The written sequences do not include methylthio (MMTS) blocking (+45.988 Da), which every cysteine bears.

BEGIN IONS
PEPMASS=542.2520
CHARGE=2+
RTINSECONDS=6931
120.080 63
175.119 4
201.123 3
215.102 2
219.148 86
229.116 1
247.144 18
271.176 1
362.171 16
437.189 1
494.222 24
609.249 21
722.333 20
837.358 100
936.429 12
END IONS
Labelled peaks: [(120.080, "Imm-F"), (175.119, "y1"), (215.102, "internal-VD"), (219.148, "a2"), (247.144, "b2"), (362.171, "b3"), (609.249, "y5"), (722.333, "y6"), (837.358, "y7"), (936.429, "y8")]
Peptide: FVDLVGCER - 0.99
Share of listed intensity explained: 92%
Backbone bonds with an ion: 5 of 8
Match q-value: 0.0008

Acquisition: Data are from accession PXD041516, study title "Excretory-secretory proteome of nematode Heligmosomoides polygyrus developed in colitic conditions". This one is from Heligmosomoides polygyrus bakeri. Experimental condition: material: excretory-secretory products; time: L4 stage (6 days post infection). enzyme=trypsin. Data acquired on LTQ Orbitrap Elite.